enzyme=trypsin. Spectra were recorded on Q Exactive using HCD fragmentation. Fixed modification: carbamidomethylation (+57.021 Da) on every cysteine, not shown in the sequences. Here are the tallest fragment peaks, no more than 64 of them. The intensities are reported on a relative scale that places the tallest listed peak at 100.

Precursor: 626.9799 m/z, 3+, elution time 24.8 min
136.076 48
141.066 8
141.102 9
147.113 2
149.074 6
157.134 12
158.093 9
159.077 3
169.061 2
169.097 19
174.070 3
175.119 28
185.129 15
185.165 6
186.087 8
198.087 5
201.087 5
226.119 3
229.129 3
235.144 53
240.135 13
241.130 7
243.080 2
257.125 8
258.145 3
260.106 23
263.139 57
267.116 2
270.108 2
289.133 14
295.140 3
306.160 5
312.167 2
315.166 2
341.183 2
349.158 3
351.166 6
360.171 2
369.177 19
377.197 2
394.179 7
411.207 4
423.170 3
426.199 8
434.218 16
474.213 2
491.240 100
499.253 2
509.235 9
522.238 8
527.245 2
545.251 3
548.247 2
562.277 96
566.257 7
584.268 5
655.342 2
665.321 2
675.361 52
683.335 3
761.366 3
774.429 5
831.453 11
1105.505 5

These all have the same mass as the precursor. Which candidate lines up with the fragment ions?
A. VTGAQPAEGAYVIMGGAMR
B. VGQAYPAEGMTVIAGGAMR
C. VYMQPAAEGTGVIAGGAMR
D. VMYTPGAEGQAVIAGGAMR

Option C: VYMQPAAEGTGVIAGGAMR. Matched b and y ions stand at 7 for A, 9 for B, 14 for C and 10 for D.

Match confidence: almost certain, 99%
Ions assigned: 175.119 y1, 306.160 y2, 377.197 y3, 434.218 y4, 491.240 y5, 562.277 y6, 675.361 y7, 774.429 y8, 831.453 y9, 263.139 b2, 394.179 b3, 522.238 b4, 761.366 b7, 1105.505 b11, 158.093 y1-NH3, 289.133 y2-NH3, 360.171 y3-NH3, 474.213 y5-NH3, 545.251 y6-NH3, 235.144 a2, 141.066 internal GT-H2O, 141.102 internal PA-CO, 157.134 internal IA-CO, 159.077 internal GT, 169.097 internal PA, 185.129 internal IA, 186.087 internal AGG, 201.087 internal AE, 226.119 internal QP, 240.135 internal PAA, 257.125 internal AGGA, 258.145 internal TGV, 260.106 internal MQ, 315.166 internal GTGV, 369.177 internal PAAE, 423.170 internal YMQ, 426.199 internal PAAEG, 527.245 internal PAAEGT, 136.076 imm Y